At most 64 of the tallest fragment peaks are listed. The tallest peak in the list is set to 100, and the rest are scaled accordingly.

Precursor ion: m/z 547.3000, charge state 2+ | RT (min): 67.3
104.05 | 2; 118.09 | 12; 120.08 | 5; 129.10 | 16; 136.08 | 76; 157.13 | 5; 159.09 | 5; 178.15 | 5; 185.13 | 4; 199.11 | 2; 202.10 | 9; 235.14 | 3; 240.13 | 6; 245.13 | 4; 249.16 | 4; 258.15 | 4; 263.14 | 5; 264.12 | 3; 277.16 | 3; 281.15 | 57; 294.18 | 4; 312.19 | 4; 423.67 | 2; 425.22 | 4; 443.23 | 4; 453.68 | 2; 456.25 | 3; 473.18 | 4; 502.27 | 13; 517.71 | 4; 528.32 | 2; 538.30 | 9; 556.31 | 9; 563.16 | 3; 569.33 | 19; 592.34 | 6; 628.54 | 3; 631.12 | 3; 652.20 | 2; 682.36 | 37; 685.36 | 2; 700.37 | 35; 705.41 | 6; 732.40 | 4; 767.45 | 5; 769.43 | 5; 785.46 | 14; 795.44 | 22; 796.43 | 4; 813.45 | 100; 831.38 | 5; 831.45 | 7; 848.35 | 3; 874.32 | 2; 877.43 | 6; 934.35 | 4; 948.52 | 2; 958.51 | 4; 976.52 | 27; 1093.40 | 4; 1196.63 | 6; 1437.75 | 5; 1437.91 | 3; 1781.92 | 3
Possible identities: {"KEPFPTIYV": 0.99}
Molecular formula: C54H80N10O14
Monoisotopic mass: 1092.5855 Da
Mass error: -0.1 ppm
Matched intensity: 72%
Backbone bonds with an ion: 5 of 8
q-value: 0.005
From protein: Asparagine--tRNA ligase, cytoplasmic (NARS1, O43776)
Location: 38-46
Observed mass: 1092.585 Da
Residues whose order the peaks leave open: K1-E2, P3-F4, P5-T6
Annotated peaks:
| m/z | ion |
|---|---|
| 118.09 | y1 |
| 120.08 | imm(F) |
| 136.08 | imm(Y) |
| 199.11 | internal PT |
| 240.13 | b2-H2O |
| 245.13 | internal PF |
| 249.16 | internal IY-CO |
| 258.15 | b2 |
| 263.14 | y2-H2O |
| 277.16 | internal IY |
| 281.15 | y2 |
| 294.18 | internal PTI-H2O |
| 312.19 | internal PTI |
| 443.23 | internal PFPT |
| 502.27 | b4 |
| 556.31 | internal PFPTI |
| 592.34 | y5 |
| 682.36 | b6-H2O |
| 700.37 | b6 |
| 785.46 | a7 |
| 795.44 | b7-H2O |
| 796.43 | b7-NH3 |
| 813.45 | b7 |
| 948.52 | a8 |
| 958.51 | b8-H2O |
| 976.52 | b8 |

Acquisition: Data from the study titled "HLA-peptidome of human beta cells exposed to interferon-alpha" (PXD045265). Derived from Homo sapiens. The sample: strain: ECN90 beta-cell line; material: pancreatic beta cells; treatment: interferon-alpha; fraction: even HPLC fractions pool. There was no protease digestion in this experiment. What were the spectra measured on? Q Exactive HF.